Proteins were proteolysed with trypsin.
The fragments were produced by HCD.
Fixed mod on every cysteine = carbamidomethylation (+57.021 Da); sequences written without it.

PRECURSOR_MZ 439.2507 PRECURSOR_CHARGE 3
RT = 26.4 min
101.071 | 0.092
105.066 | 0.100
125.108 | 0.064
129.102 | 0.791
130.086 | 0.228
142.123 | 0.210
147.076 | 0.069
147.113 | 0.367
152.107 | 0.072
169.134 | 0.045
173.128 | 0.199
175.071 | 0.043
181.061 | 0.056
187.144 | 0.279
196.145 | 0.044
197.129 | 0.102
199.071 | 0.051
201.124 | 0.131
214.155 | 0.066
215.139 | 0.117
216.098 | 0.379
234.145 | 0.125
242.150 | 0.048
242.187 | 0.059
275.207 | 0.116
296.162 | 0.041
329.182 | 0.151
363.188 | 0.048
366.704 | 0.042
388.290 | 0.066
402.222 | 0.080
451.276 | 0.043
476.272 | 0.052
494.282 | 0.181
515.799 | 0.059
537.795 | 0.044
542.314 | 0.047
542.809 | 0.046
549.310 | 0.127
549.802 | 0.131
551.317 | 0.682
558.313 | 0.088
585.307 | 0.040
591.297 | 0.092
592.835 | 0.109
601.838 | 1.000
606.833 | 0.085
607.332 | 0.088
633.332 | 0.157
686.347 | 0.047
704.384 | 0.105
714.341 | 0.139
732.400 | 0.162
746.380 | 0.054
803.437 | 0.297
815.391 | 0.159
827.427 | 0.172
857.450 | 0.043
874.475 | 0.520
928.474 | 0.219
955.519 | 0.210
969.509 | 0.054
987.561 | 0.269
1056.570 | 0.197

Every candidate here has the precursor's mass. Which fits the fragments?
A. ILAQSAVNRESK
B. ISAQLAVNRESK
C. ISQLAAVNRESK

Choice C (ISQLAAVNRESK). Tally of matched b and y ions: 10 for A, 12 for B and 14 for C.

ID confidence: near certain, 99%
Assigned peaks: {"y1-H2O": 129.102, "y8": 874.475, "SQ internal": 216.098, "y1": 147.113, "y7": 803.437, "y9": 987.561, "y1-NH3": 130.086, "a2": 173.128, "y9²⁺": 494.282, "y6": 732.400, "y5": 633.332, "b3": 329.182, "y10-NH3²⁺": 549.802, "b2": 201.124, "y10-H2O²⁺": 549.310, "y2": 234.145, "immonium Q": 101.071, "y10²⁺": 558.313, "y7²⁺": 402.222, "QL-CO internal": 214.155, "QL internal": 242.150, "y3": 363.188, "y8-NH3": 857.450, "y6²⁺": 366.704}